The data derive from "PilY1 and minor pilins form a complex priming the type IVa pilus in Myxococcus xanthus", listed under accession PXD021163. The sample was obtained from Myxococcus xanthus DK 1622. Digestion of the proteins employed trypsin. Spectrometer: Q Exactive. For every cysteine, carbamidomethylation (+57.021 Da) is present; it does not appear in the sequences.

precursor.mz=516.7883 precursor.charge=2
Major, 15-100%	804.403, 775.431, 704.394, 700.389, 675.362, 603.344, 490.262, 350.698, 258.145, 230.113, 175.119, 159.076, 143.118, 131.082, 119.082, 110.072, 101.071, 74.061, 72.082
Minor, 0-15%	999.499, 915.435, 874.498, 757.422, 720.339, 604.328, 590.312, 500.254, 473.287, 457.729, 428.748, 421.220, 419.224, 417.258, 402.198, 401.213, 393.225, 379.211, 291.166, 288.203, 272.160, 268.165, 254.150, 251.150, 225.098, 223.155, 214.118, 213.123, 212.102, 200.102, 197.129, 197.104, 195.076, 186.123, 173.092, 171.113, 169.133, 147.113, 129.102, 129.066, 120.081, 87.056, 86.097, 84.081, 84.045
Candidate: SAVATLAQGSK
P(correct): 99%
Other possibilities: none
Formula: C43H77N13O16
Calculated monoisotopic mass: 1031.5611 Da
Precursor error: +0.9 ppm
Share of listed intensity explained: 59%
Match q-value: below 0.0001
Protein match: Uncharacterized protein (MXAN_0027, Q1DGB3)
Protein positions: 241-251
Organism: Myxococcus xanthus
Observed mass: 1031.562 Da
Order not shown by the fragments: S1-A2, G9-S10
What each peak is:
  72.082 imm V
  159.076 b2
  775.431 y8
  131.082 a2
  101.071 imm Q
  704.394 y7
  258.145 b3
  74.061 imm T
  490.262 y5
  603.344 y6
  143.118 int. AV-CO
  291.166 y3
  171.113 int. AV
  86.097 imm L/I
  874.498 y9
  129.102 y1-H2O
  419.224 y4
  84.045 imm Q-NH3
  173.092 int. AT
  402.198 y4-NH3
  84.081 imm K-NH3
  757.422 y8-H2O
  147.113 y1
  200.102 int. AQ
  401.213 y4-H2O
  254.150 int. VAT-H2O
  379.211 y8-H2O²⁺
  272.160 int. VAT
  428.748 y9-H2O²⁺
Likely co-fragmented peptide: TQEAMNAIR (2+), giving y1 175.119, b2 230.113, y2 288.203, y4 473.287, y5 604.328, y6 675.362, y7 804.403